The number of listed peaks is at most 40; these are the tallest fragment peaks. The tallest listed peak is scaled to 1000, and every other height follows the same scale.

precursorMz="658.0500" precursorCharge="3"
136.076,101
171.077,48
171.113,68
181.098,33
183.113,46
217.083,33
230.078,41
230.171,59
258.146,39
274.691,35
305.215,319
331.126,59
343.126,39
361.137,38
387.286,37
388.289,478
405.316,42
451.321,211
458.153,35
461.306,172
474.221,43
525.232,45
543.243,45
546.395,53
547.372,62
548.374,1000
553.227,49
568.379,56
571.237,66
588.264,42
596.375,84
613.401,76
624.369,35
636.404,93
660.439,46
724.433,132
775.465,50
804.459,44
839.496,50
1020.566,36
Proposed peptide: IGSTDNIK[TMTpro]YQPK[TMTpro] (near certain, 99%)
Mods: a TMTpro tag on K8 and a TMTpro tag on K12
Chemical formula: C76[13C]14H148N18[15N]4O26
Share of listed intensity explained: 66%
Bond coverage: 8 of 11
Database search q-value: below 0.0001
Protein match: Microtubule-associated protein 2 (Map2, P20357)
Order taken from the database: I1-G2, T4-D5, Y9-Q10
Peaks accounted for:
136.076,101 (immonium Y)
171.077,48 (unknown)
171.113,68 (b2)
181.098,33 (unknown)
183.113,46 (unknown)
217.083,33 (internal TD)
230.078,41 (internal DN)
230.171,59 (unknown)
258.146,39 (b3)
274.691,35 (y2²⁺)
305.215,319 (whole tag)
331.126,59 (internal TDN)
343.126,39 (unknown)
361.137,38 (internal GSTD)
387.286,37 (unknown)
388.289,478 (unknown)
405.316,42 (unknown)
451.321,211 (y1)
458.153,35 (unknown)
461.306,172 (unknown)
474.221,43 (b5)
525.232,45 (unknown)
543.243,45 (unknown)
546.395,53 (internal IK[TMTpro])
547.372,62 (unknown)
548.374,1000 (y2)
553.227,49 (unknown)
568.379,56 (internal K[TMTpro]Y-CO)
571.237,66 (b6-NH3)
588.264,42 (b6)
596.375,84 (internal K[TMTpro]Y)
613.401,76 (unknown)
624.369,35 (unknown)
636.404,93 (y5²⁺)
660.439,46 (internal NIK[TMTpro])
724.433,132 (internal K[TMTpro]YQ)
775.465,50 (internal DNIK[TMTpro])
804.459,44 (unknown)
839.496,50 (y4)
1020.566,36 (unknown)

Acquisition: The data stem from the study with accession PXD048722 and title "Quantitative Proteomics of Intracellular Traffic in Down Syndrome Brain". Species sampled: Mus musculus. Cortex synaptic (Triton-insoluble) fraction; urea/thiourea extraction, barocycler trypsin digestion, TMTpro 16plex labelling, high-pH reversed-phase fractionation with concatenation; nanoLC C18 on Orbitrap Eclipse with FAIMS (CV -45/-60/-75), HCD MS2. Sample conditions: strain: Ts65Dn x B6C3F1 offspring; material: cerebral cortex synaptic fraction; extract: Triton-insoluble synaptic fraction. Cleavage enzyme: trypsin.